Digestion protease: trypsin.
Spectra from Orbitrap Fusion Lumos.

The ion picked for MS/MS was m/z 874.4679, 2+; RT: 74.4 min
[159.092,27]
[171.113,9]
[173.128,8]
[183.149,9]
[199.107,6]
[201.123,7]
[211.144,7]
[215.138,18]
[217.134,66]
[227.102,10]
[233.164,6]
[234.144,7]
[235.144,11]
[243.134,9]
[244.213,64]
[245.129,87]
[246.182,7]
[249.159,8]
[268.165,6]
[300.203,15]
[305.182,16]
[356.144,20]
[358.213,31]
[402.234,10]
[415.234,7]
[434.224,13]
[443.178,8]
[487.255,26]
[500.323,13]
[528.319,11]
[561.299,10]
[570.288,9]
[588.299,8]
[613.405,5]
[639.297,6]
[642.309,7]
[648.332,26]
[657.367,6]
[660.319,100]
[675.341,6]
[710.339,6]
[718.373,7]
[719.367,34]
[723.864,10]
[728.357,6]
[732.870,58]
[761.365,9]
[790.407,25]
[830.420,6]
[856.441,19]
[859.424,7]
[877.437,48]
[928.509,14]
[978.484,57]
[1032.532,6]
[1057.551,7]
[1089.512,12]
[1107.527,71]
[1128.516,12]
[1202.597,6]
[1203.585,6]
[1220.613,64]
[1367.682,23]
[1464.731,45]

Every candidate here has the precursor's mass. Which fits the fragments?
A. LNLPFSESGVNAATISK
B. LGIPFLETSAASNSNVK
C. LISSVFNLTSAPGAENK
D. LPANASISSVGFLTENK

B. The counts of b and y ions that match are 2 for A, 14 for B, 0 for C and 1 for D.

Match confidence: 0.99
Fragment assignments:
m/z 171.113: b2
m/z 183.149: IP-CO internal
m/z 211.144: IP internal
m/z 215.138: LE-CO internal
m/z 217.134: PF-CO internal
m/z 243.134: LE internal
m/z 245.129: PF internal
m/z 246.182: y2
m/z 268.165: GIP internal
m/z 358.213: IPF internal
m/z 415.234: GIPF internal
m/z 487.255: PFLE internal
m/z 500.323: a5
m/z 528.319: b5
m/z 561.299: y5
m/z 588.299: PFLET internal
m/z 648.332: y6
m/z 675.341: y13-H2O^2
m/z 719.367: y7
m/z 723.864: y14-H2O^2
m/z 732.870: y14^2
m/z 790.407: y8
m/z 859.424: y9-H2O
m/z 877.437: y9
m/z 978.484: y10
m/z 1089.512: y11-H2O
m/z 1107.527: y11
m/z 1202.597: y12-H2O
m/z 1203.585: y12-NH3
m/z 1220.613: y12
m/z 1367.682: y13
m/z 1464.731: y14